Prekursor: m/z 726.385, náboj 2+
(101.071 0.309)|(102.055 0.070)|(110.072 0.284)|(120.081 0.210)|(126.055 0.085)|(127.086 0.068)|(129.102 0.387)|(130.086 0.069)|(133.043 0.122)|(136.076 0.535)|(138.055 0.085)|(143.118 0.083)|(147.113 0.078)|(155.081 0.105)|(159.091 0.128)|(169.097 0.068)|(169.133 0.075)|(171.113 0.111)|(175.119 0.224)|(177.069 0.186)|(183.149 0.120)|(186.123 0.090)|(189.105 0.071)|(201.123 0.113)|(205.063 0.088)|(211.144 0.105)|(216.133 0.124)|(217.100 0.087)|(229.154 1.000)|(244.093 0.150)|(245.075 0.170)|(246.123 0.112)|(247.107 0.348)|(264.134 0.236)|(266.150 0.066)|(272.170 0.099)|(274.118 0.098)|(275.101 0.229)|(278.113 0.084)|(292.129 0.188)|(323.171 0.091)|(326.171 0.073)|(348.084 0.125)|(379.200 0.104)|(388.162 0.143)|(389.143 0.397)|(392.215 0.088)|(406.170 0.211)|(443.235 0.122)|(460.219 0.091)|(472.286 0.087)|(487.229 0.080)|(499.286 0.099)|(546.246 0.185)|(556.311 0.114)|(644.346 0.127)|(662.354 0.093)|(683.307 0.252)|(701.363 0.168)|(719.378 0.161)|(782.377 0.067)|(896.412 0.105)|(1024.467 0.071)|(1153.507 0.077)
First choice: QYNVGPSVSKYPL 0.70
Measured neutral mass: 1450.755 Da
Ions assigned:
101.07	a1
136.08	Y immonium
211.14	y2-18
229.15	y2
264.13	a2
274.12	b2-18
275.10	b2-17
292.13	b2
379.20	SKY internal
388.16	b3-18
389.14	b3-17
392.22	y3
406.17	b3
487.23	b4-18
499.29	PSVSK internal
662.35	y12(2+)

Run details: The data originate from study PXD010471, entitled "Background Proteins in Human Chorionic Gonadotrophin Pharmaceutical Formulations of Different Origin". The sample originates from Homo sapiens. Proteolysis: trypsin. Peptides were fragmented with HCD and the spectra were recorded on Q Exactive.